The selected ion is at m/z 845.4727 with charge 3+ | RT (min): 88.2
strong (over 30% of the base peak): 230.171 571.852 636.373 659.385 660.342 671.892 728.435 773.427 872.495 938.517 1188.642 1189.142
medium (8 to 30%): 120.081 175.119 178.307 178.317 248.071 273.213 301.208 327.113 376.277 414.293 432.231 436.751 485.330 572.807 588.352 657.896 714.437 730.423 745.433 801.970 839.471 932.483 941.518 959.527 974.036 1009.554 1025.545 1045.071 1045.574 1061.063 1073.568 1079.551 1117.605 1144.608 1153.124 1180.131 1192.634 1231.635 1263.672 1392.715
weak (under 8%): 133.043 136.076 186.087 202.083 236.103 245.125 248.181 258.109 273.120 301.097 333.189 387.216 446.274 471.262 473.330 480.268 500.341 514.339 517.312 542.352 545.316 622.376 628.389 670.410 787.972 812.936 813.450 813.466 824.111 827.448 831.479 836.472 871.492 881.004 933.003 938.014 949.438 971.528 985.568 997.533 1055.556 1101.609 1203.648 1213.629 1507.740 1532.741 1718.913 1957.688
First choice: [TMT6plex]-ALAGQK[TMT6plex]DEALFSAN[Deamidated]AAALASR
Estimated probability: 90%
Elemental formula: C105[13C]8H186N28[15N]2O35 | Theoretical neutral mass: 2533.3906 Da | Precursor mass error: +2.2 ppm | Explained intensity: 53% | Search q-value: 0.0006 | Neutral mass: 2533.396 Da | Stretches of unproven order: S12-A13, A19-S20
Ions assigned: y1 +R (175.119) | y3 +AS (333.189) | y4 +L (446.274) | y5 +A (517.312) | y6 +A (588.352) | y7 +A (659.385) | y10 +SAN[Deamidated] (932.483) | y11 +F (1079.551) | y12 +L (1192.634) | y13 +A (1263.672) | y14 +E (1392.715) | y15 +D (1507.740) | y16 2+ +K[TMT6plex] (933.003) | y18 2+ +GQ (1025.545) | y19 2+ +A (1061.063) | y20 2+ +L (1117.605) | b1 +[TMT6plex]-A (301.208) | b2 +L (414.293) | b3 +A (485.330) | b4 +G (542.352) | b5 +Q (670.410) | b6 2+ +K[TMT6plex] (514.339) | b7 2+ +D (571.852) | b8 2+ +E (636.373) | b9 2+ +A (671.892) | b10 2+ +L (728.435) | b11 2+ +F (801.970) | b13 2+ +SA (881.004) | b14 2+ +N[Deamidated] (938.517) | b15 2+ +A (974.036) | b16 2+ +A (1009.554) | b17 2+ +A (1045.071) | b18 2+ +L (1101.609) | y2-NH3 (245.125) | b12-H2O 2+ (836.472) | b13-NH3 2+ (872.495) | a1 (273.213) | precursor-H2O 3+ (839.471) | internal-GQ (186.087) | internal-AN[Deamidated]A (258.109) | Imm-F (120.081) | intact tag (230.171) | b17 2+ iso1 (1045.574)

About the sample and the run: Organism of origin: Arabidopsis thaliana. Experimental condition: strain: Col-4; material: seedlings; genotype: wild type; medium: half-strength Murashige and Skoog, 1% sucrose, agar; fraction: 5. Enzymatic digestion was performed using trypsin. Instrument: Orbitrap Fusion Lumos; fragmentation: HCD.